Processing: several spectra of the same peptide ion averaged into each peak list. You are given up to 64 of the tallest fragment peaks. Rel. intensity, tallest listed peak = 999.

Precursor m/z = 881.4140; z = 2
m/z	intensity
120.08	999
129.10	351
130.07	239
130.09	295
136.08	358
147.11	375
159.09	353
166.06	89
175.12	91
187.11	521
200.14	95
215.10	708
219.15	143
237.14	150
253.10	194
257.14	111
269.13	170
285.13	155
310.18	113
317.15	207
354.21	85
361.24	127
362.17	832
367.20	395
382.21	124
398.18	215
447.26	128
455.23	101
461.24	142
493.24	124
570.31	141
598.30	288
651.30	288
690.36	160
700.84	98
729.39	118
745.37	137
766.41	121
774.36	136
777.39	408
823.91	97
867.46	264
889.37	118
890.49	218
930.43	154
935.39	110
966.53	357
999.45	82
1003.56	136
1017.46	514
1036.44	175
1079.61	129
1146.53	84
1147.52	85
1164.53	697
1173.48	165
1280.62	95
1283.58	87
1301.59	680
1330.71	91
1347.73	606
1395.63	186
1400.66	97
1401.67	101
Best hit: DVFVHFSAIQNDGYK + a sodium ion in place of a proton (+21.982 Da) (site open)
Estimated confidence: very high, 99%
Protein: Cold shock protein CspA (cspA, P0A9X9)
Residues: 29-43
Protein's organism: Escherichia coli
Peak labels: Imm-F = 120.08; y1-H2O = 129.10; y1-NH3 = 130.09; Imm-Y = 136.08; y1 = 147.11; a2 = 187.11; b2 = 215.10; int(VH) = 237.14; int(HF-CO) = 257.14; int(HF) = 285.13; y2 = 310.18; b3 = 362.17; y3 = 367.20; b4 = 461.24; a5 = 570.31; b5 = 598.30; y11²⁺ = 651.30; y12²⁺ = 700.84; b6 = 745.37; y13²⁺ = 774.36; y14²⁺ = 823.91; y8 = 930.43; y9-H2O = 999.45; y9 = 1017.46; y10-H2O = 1146.53; y10-H2O M+1 = 1147.52; y10 = 1164.53; y11-H2O = 1283.58; y11 = 1301.59; b12 = 1395.63; y12 = 1400.66; y12 M+1 = 1401.67

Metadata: Sample source (organism): Escherichia coli. Fragmentation type: HCD.